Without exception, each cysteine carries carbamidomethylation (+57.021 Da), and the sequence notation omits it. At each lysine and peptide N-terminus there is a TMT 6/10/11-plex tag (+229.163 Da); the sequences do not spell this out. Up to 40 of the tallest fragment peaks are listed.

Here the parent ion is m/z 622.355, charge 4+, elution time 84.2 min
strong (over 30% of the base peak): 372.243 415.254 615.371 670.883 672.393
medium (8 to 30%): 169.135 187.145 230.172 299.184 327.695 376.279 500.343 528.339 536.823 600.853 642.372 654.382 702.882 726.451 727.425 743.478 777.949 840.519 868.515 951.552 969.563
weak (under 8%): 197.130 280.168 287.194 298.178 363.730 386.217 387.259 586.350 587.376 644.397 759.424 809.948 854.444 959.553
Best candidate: GQLSGPVTLGM(ox)QITDPNRK
Confidence: secure
Also possible: none found
Chemical formula: C101[13C]8H186N28[15N]2O33S; Theoretical neutral mass: 2485.3728 Da; Explained intensity: 92%; Bonds covered: 13 of 18; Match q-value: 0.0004; Organism: Desulfitobacterium hafniense; Measured neutral mass: 2485.391 Da; Stretches of unproven order: P6-V7, G10-M11, T14-D15, P16-R18
Fragment matches:
* 169.135 = PV-CO internal
* 197.130 = PV internal
* 230.172 = cleaved tag
* 280.168 = PVT-H2O internal
* 287.194 = b1
* 298.178 = PVT internal
* 363.730 = y4-NH3++
* 372.243 = y4++
* 376.279 = y1
* 387.259 = a2
* 415.254 = b2
* 500.343 = a3
* 528.339 = b3
* 536.823 = y7++
* 587.376 = a4
* 600.853 = y8++
* 615.371 = b4
* 644.397 = a5
* 654.382 = b5-H2O
* 670.883 = y10-CH4SO++
* 672.393 = b5
* 702.882 = y10++
* 726.451 = y4-NH3
* 727.425 = y11-CH4SO++
* 743.478 = y4
* 759.424 = y11++
* 777.949 = y12-CH4SO++
* 809.948 = y12++
* 840.519 = a7
* 868.515 = b7
* 951.552 = b8-H2O
* 959.553 = y6
* 969.563 = b8

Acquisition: The sample derives from Desulfitobacterium hafniense DCB-2. Experimental condition: strain: DCB-2; material: cells; extract: OFF-Gel peptide fraction; fraction: 12. Proteolytic enzyme: trypsin. Acquisition details: instrument Orbitrap Fusion Lumos, fragmentation HCD.